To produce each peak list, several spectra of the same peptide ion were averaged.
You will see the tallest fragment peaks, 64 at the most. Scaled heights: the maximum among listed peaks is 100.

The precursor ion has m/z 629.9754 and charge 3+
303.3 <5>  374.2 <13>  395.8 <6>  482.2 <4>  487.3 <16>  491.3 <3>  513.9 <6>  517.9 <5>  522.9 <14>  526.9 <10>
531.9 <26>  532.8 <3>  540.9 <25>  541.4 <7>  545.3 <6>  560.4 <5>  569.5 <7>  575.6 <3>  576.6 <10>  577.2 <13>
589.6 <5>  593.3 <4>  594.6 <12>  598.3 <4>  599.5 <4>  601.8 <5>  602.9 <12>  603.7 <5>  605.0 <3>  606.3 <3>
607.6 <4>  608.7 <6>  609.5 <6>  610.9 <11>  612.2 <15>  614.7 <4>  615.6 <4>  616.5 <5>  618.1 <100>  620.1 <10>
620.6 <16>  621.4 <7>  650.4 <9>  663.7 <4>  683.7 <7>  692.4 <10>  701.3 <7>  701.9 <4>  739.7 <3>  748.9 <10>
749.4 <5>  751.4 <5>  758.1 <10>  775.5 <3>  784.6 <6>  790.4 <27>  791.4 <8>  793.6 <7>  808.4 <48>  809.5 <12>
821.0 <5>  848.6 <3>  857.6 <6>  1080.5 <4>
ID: TKDAESTM[+15.9949]TVGTYLAQR (almost certain)
Mods: oxidation on M8
Elemental formula: C78H130N22O30S
Intensity explained: 44%
Source protein: Probable pyruvate decarboxylase Pdc101 (pdc101, Q92345)
Location: 2-18
Organism: Schizosaccharomyces pombe
Residues whose order the peaks leave open: T1-E5, S6-T9
Matched peaks: 303.3: y(2) | 374.2: y(3) | 487.3: y(4) | 491.3: b(9)(2+) | 531.9: b(10)-18(2+) | 540.9: b(10)(2+) | 545.3: b(5) | 610.9: b(12)-18(2+) | 620.1: b(12)(2+) or y(11)-18(2+) | 650.4: y(5) | 692.4: b(13)-18(2+) | 701.3: b(13)(2+) | 748.9: b(14)-18(2+) | 751.4: y(6) | 758.1: b(14)(2+) | 790.4: y(7)-18 | 791.4: y(7)-18+i | 793.6: b(15)(2+) | 808.4: y(7) | 809.5: y(7)+i | 857.6: b(16)(2+) | 1080.5: b(10)

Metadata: The sample was prepared from Schizosaccharomyces pombe. The technique used to fragment the peptides was CID. Fragments were measured at unit resolution, so match them within 0.5 m/z.